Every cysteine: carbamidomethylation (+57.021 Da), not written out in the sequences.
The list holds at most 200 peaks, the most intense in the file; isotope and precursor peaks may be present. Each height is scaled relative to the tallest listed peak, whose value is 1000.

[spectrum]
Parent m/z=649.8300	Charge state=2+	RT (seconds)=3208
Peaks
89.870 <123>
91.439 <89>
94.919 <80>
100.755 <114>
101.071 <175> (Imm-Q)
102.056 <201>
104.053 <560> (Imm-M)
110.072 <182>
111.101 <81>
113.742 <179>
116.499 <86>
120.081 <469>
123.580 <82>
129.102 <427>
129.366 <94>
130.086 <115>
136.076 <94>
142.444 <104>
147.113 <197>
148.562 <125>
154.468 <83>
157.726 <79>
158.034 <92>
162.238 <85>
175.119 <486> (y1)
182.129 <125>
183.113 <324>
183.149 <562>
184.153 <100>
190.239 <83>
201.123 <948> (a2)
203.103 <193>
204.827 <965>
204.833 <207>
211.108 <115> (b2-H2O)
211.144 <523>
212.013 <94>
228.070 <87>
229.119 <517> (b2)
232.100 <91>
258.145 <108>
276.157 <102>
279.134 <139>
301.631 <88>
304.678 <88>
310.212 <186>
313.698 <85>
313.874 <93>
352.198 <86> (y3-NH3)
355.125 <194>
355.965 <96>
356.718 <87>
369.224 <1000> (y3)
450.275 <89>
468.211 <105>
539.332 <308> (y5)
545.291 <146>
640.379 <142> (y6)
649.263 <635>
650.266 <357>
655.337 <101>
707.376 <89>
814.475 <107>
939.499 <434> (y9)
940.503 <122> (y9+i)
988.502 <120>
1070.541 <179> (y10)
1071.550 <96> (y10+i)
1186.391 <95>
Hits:
1) DLMGNQTGLPPR (very strong, 99%)
Intensity explained: 35%
Bonds covered: 6 of 11
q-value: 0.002
Neutral mass: 1297.645 Da
Residues the ladder does not order: D1-L2, G4-Q6, G8-L9

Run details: Proteins were proteolysed with trypsin. MS/MS acquired on Q Exactive.